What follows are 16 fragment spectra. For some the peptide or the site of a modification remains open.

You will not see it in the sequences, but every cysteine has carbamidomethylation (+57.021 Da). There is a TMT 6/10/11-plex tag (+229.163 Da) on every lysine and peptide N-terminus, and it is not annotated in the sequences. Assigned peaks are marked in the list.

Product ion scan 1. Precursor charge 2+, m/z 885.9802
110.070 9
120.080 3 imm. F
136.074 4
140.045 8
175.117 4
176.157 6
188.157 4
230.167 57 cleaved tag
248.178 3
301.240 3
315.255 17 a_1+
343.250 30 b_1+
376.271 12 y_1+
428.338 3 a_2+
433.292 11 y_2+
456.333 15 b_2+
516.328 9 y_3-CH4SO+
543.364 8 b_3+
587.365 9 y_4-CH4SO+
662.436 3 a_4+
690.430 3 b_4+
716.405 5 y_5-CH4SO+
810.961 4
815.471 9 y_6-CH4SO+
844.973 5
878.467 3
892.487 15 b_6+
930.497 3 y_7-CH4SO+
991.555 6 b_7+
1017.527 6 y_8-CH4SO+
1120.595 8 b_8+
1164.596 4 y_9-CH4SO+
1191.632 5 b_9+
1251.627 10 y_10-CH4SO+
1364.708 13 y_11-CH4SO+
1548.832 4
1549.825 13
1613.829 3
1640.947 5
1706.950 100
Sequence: IISFSDVEAM(ox)GK, almost certain
PTMs: oxidation on M10
Chemical formula: C73[13C]8H133N15[15N]2O24S
Matched intensity: 60%
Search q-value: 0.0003
Species: Nematostella vectensis
Measured neutral mass: 1769.946 Da
Order taken from the database: S5-D6

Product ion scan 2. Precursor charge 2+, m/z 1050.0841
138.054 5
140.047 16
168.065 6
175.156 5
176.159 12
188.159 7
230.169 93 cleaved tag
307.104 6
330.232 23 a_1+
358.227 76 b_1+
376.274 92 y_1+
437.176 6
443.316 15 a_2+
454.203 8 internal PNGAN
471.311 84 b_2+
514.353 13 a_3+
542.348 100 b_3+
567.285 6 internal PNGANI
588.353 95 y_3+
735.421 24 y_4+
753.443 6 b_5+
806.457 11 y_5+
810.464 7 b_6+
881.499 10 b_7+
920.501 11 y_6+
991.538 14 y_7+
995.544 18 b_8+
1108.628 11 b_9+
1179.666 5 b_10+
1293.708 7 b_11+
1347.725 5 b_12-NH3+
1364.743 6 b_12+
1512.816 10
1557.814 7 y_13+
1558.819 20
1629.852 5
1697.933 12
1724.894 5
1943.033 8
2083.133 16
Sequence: QLAPNGANIANAFPDK, almost certain
PTMs: only the fixed ones
Chemical formula: C88[13C]8H153N23[15N]2O27
Matched intensity: 84%
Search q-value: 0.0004
Species: Nematostella vectensis
Measured neutral mass: 2098.154 Da
Order taken from the database: P4-N5, P14-D15

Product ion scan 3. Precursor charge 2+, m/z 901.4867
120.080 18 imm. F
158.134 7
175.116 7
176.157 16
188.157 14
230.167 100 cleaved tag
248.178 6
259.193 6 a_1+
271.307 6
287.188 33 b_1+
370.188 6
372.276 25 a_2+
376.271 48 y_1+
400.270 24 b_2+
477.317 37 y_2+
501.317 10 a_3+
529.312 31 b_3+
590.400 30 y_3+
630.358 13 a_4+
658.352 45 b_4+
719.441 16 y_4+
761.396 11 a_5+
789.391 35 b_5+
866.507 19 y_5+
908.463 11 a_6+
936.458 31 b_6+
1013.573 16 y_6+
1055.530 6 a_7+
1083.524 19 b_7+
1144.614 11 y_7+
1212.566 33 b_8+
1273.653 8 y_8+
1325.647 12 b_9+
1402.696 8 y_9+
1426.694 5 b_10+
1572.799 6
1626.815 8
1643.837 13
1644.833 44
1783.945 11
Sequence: GIEEMFFELTK, almost certain
PTMs: only the fixed ones
Chemical formula: C78[13C]8H134N14[15N]2O23S
Matched intensity: 82%
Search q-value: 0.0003
Species: Nematostella vectensis
Measured neutral mass: 1800.959 Da
Order taken from the database: none

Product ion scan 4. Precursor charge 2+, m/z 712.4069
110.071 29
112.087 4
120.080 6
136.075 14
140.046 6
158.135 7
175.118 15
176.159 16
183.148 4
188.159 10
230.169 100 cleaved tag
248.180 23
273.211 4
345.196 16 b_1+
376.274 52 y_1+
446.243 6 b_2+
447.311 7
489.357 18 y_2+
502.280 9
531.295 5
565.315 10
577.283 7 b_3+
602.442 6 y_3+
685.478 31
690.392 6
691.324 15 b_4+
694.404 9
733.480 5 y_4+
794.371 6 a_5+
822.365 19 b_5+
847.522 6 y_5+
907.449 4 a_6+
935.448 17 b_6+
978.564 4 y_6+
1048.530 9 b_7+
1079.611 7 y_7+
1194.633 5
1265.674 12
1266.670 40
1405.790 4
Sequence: DTMNMILK, almost certain
PTMs: only the fixed ones
Chemical formula: C56[13C]8H112N12[15N]2O17S2
Matched intensity: 52%
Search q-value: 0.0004
Species: Nematostella vectensis
Measured neutral mass: 1422.799 Da
Order taken from the database: none

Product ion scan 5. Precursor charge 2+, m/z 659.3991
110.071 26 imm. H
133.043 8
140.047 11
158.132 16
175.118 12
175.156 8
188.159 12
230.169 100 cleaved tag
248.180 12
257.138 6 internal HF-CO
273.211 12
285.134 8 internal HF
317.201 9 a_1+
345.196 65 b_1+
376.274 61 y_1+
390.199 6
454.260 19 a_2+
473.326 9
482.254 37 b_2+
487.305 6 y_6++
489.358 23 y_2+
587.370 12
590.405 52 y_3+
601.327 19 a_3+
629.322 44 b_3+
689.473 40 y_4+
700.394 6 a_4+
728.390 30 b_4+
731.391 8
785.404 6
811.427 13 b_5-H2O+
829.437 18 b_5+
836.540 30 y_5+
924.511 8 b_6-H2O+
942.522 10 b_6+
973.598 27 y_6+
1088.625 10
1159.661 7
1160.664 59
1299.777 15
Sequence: DHFVTIK, almost certain
PTMs: only the fixed ones
Chemical formula: C56[13C]8H102N12[15N]2O15
Matched intensity: 74%
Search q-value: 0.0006
Species: Nematostella vectensis
Measured neutral mass: 1316.784 Da
Order taken from the database: none

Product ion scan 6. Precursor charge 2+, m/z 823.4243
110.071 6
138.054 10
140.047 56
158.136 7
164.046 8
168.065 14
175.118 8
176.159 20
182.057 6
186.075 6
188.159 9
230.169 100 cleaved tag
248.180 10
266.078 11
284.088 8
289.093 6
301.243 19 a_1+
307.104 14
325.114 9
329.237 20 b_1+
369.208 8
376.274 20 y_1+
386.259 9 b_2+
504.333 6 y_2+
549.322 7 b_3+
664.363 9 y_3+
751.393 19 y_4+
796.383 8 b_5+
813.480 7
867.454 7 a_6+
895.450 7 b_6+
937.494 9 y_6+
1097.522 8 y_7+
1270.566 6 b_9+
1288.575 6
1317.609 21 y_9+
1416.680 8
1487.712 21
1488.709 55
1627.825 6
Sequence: VGYCSVSCQK, almost certain
PTMs: only the fixed ones
Chemical formula: C64[13C]8H118N16[15N]2O21S2
Matched intensity: 46%
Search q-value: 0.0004
Species: Nematostella vectensis
Measured neutral mass: 1644.834 Da
Order taken from the database: none

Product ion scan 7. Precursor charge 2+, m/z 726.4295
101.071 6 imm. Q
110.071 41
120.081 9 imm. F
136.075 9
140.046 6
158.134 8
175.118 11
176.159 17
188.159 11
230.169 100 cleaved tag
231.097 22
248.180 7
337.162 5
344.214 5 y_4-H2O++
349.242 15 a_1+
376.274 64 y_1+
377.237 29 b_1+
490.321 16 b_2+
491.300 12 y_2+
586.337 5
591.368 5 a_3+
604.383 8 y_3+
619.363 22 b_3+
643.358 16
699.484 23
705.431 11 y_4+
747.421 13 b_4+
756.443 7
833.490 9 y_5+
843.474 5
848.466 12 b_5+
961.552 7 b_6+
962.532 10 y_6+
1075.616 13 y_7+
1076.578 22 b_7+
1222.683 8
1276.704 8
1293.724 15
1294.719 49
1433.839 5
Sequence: FLEQTLDK, almost certain
PTMs: only the fixed ones
Chemical formula: C61[13C]8H112N12[15N]2O19
Matched intensity: 58%
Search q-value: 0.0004
Species: Nematostella vectensis
Measured neutral mass: 1450.844 Da
Order taken from the database: none

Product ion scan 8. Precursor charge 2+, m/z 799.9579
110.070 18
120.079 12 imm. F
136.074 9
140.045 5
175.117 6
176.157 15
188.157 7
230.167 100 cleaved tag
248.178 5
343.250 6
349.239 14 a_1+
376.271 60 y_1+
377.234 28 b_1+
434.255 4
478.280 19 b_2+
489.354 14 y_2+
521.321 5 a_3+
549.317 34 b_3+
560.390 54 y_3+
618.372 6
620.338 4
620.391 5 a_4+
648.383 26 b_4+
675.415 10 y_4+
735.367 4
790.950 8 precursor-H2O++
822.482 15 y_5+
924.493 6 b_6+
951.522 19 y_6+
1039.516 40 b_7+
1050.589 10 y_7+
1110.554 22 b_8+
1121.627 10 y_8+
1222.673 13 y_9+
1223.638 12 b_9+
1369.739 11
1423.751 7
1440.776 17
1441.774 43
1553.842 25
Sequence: FTAVEFDAIK, almost certain
PTMs: only the fixed ones
Chemical formula: C70[13C]8H121N13[15N]2O20
Matched intensity: 74%
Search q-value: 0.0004
Species: Nematostella vectensis
Measured neutral mass: 1597.901 Da
Order taken from the database: none

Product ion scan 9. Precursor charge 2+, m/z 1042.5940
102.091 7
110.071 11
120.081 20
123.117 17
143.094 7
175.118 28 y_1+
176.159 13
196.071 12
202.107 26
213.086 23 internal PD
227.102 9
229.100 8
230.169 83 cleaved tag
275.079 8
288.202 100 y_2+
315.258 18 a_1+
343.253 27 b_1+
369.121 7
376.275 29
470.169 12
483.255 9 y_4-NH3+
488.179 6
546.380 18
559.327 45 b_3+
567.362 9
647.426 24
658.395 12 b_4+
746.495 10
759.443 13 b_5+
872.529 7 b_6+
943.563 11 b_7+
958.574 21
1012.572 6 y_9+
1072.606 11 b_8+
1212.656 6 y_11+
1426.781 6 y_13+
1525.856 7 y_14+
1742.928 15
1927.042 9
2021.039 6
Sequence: ITDVTLAEIATNLPDIR, almost certain
PTMs: only the fixed ones
Chemical formula: C89[13C]4H159N22[15N]O30
Matched intensity: 57%
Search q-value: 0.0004
Species: Nematostella vectensis
Measured neutral mass: 2083.173 Da
Order taken from the database: T2-D3, I9-D15

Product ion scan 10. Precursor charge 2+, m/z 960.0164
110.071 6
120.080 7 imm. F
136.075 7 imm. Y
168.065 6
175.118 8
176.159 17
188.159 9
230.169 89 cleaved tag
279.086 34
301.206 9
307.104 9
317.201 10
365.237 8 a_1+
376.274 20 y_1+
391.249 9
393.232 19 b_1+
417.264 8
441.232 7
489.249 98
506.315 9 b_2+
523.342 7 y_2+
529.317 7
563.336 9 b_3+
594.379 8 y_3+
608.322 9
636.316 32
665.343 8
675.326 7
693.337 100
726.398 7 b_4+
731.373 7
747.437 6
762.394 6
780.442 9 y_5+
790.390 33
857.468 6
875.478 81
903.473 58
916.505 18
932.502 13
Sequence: YLGYANEVGEAFK, highly likely
PTMs: only the fixed ones
Chemical formula: C84[13C]8H137N17[15N]2O25
Matched intensity: 24%
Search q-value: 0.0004
Species: Nematostella vectensis
Measured neutral mass: 1918.018 Da
Order taken from the database: A5-V8, G9-E10

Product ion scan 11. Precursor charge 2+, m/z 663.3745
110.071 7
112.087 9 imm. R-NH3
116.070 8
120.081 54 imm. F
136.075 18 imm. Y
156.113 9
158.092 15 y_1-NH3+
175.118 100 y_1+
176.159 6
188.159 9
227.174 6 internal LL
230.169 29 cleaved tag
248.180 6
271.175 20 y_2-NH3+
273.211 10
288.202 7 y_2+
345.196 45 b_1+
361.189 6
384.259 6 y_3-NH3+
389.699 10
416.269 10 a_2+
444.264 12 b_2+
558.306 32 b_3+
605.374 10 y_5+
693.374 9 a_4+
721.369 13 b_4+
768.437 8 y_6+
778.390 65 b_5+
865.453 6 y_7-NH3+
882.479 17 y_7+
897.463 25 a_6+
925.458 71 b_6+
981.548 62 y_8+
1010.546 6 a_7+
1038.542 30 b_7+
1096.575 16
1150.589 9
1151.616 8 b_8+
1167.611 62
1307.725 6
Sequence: DVNYGFLLR, almost certain
PTMs: only the fixed ones
Chemical formula: C59[13C]4H97N14[15N]O16
Matched intensity: 81%
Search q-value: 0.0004
Measured neutral mass: 1324.734 Da
Order taken from the database: none

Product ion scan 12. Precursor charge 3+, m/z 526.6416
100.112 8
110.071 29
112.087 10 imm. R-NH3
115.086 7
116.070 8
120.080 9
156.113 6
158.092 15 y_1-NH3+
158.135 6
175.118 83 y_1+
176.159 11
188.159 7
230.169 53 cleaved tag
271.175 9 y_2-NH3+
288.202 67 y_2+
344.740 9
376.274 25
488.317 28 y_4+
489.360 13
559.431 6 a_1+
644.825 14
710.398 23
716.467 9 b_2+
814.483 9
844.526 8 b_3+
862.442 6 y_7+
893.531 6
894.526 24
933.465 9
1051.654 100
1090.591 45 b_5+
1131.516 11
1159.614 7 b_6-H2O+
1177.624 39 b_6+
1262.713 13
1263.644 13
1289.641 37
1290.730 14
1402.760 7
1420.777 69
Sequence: KEQMDSLLR, almost certain
PTMs: only the fixed ones
Chemical formula: C62[13C]8H122N16[15N]2O20S
Matched intensity: 44%
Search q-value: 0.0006
Species: Nematostella vectensis
Measured neutral mass: 1576.903 Da
Order taken from the database: K1-E2, M4-D5

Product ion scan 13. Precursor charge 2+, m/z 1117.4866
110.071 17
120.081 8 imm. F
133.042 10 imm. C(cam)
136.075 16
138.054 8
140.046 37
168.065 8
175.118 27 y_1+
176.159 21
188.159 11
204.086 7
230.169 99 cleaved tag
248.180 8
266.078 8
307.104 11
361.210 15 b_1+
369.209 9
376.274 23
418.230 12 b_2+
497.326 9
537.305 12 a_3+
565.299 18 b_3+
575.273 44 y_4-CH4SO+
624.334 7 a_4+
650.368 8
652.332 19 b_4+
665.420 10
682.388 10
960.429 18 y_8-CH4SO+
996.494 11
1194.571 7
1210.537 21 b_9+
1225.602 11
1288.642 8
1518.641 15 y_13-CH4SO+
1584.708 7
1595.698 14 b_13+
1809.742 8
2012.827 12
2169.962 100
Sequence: MGFSPSCVDQAADWM(ox)MR, about even; or MGFSPSCVDQAADWMM(ox)R, less likely
These differ only in where the modification sits.
Species: Nematostella vectensis
Measured neutral mass: 2232.959 Da

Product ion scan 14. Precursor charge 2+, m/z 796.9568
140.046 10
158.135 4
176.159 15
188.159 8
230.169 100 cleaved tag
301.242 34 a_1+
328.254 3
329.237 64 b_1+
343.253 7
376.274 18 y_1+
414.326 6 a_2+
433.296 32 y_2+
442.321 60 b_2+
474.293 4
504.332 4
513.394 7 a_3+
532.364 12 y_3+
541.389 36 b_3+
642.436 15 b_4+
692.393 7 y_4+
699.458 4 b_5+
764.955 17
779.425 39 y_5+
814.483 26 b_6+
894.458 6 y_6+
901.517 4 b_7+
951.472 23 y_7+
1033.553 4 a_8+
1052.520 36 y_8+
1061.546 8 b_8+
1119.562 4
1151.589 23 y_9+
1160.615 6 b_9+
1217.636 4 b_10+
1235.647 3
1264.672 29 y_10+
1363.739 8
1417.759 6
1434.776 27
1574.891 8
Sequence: VLVTGDSCVGK, almost certain
PTMs: only the fixed ones
Chemical formula: C63[13C]8H123N15[15N]2O21S
Matched intensity: 82%
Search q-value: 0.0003
Species: Nematostella vectensis
Measured neutral mass: 1591.899 Da
Order taken from the database: none

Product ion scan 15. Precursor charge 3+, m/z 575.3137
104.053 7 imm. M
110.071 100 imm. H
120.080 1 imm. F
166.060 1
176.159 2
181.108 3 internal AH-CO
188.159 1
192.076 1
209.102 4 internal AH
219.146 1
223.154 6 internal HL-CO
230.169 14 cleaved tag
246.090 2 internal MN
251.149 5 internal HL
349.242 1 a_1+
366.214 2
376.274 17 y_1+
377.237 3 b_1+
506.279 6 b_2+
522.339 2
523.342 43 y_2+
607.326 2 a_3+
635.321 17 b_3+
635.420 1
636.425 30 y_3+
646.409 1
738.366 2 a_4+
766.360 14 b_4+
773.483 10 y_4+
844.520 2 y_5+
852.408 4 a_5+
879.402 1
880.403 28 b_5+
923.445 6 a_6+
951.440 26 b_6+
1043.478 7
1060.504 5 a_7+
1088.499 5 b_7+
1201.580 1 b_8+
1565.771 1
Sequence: FEEMNAHLFK, almost certain
PTMs: only the fixed ones
Chemical formula: C74[13C]8H124N16[15N]2O20S
Matched intensity: 94%
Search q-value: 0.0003
Species: Nematostella vectensis
Measured neutral mass: 1722.919 Da
Order taken from the database: none

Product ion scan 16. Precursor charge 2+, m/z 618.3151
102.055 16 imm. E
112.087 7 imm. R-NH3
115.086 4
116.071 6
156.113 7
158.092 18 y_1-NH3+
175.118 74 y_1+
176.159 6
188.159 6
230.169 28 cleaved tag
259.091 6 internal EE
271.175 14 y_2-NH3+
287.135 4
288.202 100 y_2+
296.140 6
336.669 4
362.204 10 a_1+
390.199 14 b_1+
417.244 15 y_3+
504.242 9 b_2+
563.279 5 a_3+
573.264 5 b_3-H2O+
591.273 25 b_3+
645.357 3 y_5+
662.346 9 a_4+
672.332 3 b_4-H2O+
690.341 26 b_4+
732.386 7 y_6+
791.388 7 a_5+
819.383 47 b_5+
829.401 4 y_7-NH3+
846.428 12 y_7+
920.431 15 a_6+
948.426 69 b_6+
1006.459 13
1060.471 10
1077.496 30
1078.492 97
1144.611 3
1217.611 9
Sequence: CNSVEEIR, almost certain
PTMs: only the fixed ones
Chemical formula: C47[13C]4H87N14[15N]O18S
Matched intensity: 73%
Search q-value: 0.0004
Species: Nematostella vectensis
Measured neutral mass: 1234.616 Da
Order taken from the database: none

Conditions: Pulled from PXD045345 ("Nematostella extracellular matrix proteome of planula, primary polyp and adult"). Organism of origin: Nematostella vectensis. Proteins were cut into peptides with trypsin. MS/MS acquired on Q Exactive.